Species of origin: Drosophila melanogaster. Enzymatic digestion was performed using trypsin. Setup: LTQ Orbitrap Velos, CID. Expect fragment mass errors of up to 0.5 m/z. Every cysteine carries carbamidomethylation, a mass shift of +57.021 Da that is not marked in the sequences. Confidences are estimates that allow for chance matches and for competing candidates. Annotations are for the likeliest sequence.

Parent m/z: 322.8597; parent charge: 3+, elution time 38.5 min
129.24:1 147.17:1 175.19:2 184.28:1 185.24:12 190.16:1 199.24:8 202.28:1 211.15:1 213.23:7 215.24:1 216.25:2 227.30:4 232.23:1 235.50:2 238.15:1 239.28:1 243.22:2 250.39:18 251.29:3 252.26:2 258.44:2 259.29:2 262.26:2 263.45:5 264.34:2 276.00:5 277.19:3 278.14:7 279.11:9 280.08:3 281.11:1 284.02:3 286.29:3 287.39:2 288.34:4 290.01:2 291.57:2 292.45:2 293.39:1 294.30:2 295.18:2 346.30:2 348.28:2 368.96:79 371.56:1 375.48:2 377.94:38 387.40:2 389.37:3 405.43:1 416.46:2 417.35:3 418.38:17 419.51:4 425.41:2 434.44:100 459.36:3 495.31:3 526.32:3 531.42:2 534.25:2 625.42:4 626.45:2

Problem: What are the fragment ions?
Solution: a2 185.24; b2 213.23; y6-H2O^2 368.96; y6^2 377.94; y3 389.37; y7^2 434.44; y4 526.32; y5 625.42; y5 13C 626.45

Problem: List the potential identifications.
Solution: VLEVHIEK
Certainty: 0.99

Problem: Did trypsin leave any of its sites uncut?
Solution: Count: 0.

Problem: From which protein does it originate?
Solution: DnaJ-like-2, isoform A (Droj2, Q9VFV9), residues 213 to 220.

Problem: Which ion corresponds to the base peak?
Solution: What appears at m/z 434.44 is y7^2, namely the last 7 residues (LEVHIEK), charge 2+.